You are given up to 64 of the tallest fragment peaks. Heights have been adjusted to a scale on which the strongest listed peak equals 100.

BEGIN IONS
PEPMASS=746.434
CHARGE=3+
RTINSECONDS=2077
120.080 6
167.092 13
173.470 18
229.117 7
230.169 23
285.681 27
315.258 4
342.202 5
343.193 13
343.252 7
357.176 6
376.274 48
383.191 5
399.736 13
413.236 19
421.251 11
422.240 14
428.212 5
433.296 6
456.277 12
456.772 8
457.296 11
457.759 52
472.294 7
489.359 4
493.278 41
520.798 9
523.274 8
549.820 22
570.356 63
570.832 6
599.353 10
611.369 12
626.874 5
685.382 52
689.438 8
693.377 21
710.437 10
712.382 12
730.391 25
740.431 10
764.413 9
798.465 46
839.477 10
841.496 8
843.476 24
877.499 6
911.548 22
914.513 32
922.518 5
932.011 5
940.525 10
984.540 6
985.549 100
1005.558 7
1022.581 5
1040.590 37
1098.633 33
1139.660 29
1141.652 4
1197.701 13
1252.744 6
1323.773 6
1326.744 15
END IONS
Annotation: y1 +K(+229.16) = 376.274, y2 +H(+57.02) = 570.356, y2^2 = 285.681, y3 +D = 685.382, y3^2 = 343.193, y4 +I = 798.465, y4^2 = 399.736, y5 +I = 911.548, y5^2 = 456.277, y6 +E = 1040.590, y6^2 = 520.798, y7 +V = 1139.660, y8 +I = 1252.744, y8^2 = 626.874, y9 +A = 1323.773, b1 +(+229.16)-L = 343.252, b2 +E = 472.294, b5 +NGS = 730.391, b6 +L = 843.476, b7 +A = 914.513, b8 +A = 985.549, b9 +I = 1098.633, b10 +V = 1197.701, b11 +E = 1326.744, y6-H2O = 1022.581, b5-H2O = 712.382, a1 = 315.258, precursor-H2O^3 = 740.431, internal VE = 229.117, internal IVE = 342.202, internal AIVE = 413.236, cleaved tag = 230.169
Top candidate: (+229.16)-LENGSLAAIVEIIDH(+57.02)K(+229.16)
Estimated confidence: fairly high, 90%
Chemical formula: C94[13C]8H171N23[15N]2O30; Calculated mass: 2236.2833 Da; Residues the ladder does not order: N3-S5

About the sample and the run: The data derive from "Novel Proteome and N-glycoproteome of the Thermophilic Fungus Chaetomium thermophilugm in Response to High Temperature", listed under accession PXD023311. The material is from Thermochaetoides thermophila. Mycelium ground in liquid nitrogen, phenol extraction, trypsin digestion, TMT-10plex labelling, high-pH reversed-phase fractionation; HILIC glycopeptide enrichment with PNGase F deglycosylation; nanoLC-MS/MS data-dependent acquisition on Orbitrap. Recorded for this sample: strain: CGMCC 3.17990; material: mycelium; medium: CCM medium; time: 3 days growth; temperature: 30, 50 and 55 °C mixed in one TMT set; fraction: 5. The digest was prepared with trypsin. MS instrument: Q Exactive Plus | fragmentation: HCD.